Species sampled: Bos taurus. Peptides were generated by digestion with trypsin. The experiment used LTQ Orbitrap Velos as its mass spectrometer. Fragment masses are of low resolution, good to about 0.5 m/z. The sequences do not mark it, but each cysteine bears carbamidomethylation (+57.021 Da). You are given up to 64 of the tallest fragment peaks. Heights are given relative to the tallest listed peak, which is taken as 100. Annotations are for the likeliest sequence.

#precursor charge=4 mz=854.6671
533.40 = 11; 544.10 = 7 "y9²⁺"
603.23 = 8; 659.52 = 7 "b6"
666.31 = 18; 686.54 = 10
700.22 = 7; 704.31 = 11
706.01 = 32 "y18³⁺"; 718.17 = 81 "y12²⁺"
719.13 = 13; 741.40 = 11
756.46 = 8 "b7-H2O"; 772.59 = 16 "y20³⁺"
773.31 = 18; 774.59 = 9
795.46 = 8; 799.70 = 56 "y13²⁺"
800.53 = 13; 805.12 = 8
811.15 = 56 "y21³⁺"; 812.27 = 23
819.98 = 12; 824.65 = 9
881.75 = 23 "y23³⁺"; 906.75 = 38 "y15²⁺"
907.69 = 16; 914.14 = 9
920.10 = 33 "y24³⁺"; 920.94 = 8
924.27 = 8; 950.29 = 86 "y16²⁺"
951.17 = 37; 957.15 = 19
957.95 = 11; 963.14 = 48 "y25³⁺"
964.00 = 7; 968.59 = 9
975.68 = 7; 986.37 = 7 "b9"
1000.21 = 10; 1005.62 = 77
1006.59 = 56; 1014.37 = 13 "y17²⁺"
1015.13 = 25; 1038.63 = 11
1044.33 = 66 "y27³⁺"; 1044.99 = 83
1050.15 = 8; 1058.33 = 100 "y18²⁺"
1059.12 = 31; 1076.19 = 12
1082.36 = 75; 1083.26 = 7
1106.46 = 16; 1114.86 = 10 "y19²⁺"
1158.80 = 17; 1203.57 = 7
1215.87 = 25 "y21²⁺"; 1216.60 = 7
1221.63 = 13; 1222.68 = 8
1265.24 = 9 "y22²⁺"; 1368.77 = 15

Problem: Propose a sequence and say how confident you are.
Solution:
  ATLDEEDLVDSLSESDVYPNHLQVNFRGPR (99%)

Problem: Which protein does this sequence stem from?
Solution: Endothelin-converting enzyme 1 (ECE1, P42891), residues 8 to 37.